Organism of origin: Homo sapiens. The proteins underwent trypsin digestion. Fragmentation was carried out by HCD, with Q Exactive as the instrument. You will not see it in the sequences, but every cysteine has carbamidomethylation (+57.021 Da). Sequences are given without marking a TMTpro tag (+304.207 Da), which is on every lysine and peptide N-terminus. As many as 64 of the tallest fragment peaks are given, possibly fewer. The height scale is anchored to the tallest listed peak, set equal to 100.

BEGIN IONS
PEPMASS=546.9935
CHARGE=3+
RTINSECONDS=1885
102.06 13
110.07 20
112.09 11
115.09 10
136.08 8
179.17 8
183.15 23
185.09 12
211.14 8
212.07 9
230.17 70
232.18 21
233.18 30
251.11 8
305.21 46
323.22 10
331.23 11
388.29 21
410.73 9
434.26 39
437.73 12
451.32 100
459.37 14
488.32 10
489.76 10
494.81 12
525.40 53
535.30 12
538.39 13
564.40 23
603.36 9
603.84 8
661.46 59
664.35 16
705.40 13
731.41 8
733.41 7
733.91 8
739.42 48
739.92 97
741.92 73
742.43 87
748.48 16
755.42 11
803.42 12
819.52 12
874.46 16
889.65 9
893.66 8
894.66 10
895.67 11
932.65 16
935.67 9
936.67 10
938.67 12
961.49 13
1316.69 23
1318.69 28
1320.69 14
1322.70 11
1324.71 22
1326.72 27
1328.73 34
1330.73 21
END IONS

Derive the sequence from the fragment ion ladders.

For the precursor at m/z 546.9935 in charge state 3+, the neutral mass is 1637.959 Da.

Reading from the C-terminal end, the y series starts at water plus a proton (19.018):
y1 451.32: +432.30 = K(+304.21)
y2 564.40: +113.08 = L/I
y3 661.46: +97.06 = P
y4 748.48: +87.02 = S
y5 819.52: +71.04 = A
Remaining mass between the last y ion and MH+: 819.45 = an unassigned stretch

The b ions, taken from the N-terminus, build up from a proton (1.007):
b1 434.26: +433.25 = E with the terminal +304.21
b2 535.30: +101.04 = T
b3 664.35: +129.05 = E

Joining the ladders at b 664.35 and y 819.52: 156.10 = R

The spectrum is assigned to ETERASPIK, calculated mass 1637.960 Da. The mass differences alone cannot distinguish L from I.

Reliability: firm
What each peak is: imm(E) at 102.06; imm(R-NH3) at 112.09; intact tag at 305.21; y3++ at 331.23; b4++ at 410.73; b1 at 434.26; b5-NH3++ at 437.73; y1 at 451.32; y6++ at 488.32; b6++ at 489.76; b2 at 535.30; y2 at 564.40; y8++ at 603.36; y3 at 661.46; b3 at 664.35; y4 at 748.48; b4-NH3 at 803.42; y5 at 819.52; b5-NH3 at 874.46; b6-NH3 at 961.49